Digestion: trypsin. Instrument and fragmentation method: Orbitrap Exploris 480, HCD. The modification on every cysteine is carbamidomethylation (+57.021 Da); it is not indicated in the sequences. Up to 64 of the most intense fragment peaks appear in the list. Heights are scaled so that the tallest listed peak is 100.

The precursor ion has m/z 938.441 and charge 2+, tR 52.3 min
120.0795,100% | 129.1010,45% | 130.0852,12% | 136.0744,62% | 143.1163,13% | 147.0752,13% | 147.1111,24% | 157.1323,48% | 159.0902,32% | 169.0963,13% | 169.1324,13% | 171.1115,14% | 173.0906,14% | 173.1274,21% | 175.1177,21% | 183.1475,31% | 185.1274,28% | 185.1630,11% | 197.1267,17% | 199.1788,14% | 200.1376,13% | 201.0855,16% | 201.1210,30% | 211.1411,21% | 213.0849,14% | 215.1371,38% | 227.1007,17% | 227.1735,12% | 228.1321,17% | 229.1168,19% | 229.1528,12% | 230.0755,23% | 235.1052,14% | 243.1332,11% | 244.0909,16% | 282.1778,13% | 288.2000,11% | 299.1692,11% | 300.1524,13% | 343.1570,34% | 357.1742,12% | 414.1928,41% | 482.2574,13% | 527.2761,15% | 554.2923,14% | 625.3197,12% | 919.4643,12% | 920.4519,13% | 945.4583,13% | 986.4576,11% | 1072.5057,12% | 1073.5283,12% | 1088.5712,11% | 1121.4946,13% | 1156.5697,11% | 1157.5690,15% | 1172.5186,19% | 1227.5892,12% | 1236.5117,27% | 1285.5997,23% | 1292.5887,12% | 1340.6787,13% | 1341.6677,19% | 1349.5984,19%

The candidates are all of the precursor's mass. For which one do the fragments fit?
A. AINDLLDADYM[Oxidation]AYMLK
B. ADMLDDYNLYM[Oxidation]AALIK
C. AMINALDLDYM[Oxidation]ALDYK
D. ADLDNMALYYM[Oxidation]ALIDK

Pick A, AINDLLDADYM[Oxidation]AYMLK. b and y ions matched: 9 for A, 1 for B, 1 for C and 2 for D.

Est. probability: 99%
Assignments: 129.1010 y1-H2O, 130.0852 y1-NH3, 136.0744 Y immonium, 147.1111 y1, 157.1323 a2, 185.1274 b2, 299.1692 b3, 300.1524 int(LDA), 343.1570 int(IND), 414.1928 b4, 527.2761 b5, 554.2923 y4, 986.4576 y8-CH4SO, 1121.4946 y9, 1172.5186 y10-CH4SO, 1236.5117 y10, 1285.5997 y11-CH4SO, 1349.5984 y11